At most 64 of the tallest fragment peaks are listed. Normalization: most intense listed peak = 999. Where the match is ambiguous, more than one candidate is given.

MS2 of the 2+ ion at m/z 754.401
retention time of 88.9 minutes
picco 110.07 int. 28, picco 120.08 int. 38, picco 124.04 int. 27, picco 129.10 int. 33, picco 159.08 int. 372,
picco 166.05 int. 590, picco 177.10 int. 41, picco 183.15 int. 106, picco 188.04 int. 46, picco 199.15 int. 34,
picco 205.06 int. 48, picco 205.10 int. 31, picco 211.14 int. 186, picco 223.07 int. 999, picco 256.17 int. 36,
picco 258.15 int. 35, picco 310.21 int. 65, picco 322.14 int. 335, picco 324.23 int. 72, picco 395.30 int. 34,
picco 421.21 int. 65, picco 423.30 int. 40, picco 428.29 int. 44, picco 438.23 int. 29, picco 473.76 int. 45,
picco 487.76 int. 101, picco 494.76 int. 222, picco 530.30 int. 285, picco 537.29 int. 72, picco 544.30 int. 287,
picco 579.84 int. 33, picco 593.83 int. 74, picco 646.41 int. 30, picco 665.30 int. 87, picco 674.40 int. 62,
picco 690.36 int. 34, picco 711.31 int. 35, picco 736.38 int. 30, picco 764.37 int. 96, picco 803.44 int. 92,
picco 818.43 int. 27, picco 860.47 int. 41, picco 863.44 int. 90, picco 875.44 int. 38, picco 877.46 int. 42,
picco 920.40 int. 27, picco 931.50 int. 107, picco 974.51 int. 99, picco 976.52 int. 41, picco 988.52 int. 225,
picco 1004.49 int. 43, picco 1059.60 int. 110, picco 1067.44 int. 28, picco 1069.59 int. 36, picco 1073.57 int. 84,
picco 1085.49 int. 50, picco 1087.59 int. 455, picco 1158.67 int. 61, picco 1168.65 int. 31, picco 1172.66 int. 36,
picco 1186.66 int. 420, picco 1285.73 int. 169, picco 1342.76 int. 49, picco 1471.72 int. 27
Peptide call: LPLVGGHEGAGVVVGM(+15.99) (99%)
Chemical formula: C66H110N18O20S; Explained intensity: 76%; Measured neutral mass: 1506.787 Da; Peptide ends: one end was not made by the enzyme
Fragment assignments: imm H at 110.07; y2-CH4SO at 159.08; y1 at 166.05; a2 at 183.15; VV internal at 199.15; y2-H2O at 205.06; b2 at 211.14; y2 at 223.07; GVV internal at 256.17; y3-CH4SO at 258.15; PLV internal at 310.21; y3 at 322.14; b3 at 324.23; a4 at 395.30; y4 at 421.21; b4 at 423.30; b11(2+) at 494.76; b12(2+) at 544.30; b13(2+) at 593.83; a7 at 646.41; b7 at 674.40; b8 at 803.44; b9 at 860.47; b10 at 931.50; b11 at 988.52; a12 at 1059.60; b12 at 1087.59; a13 at 1158.67; b13-H2O at 1168.65; b13 at 1186.66; b14 at 1285.73; b15 at 1342.76

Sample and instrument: Protease: trypsin. Ion dissociation was performed by HCD.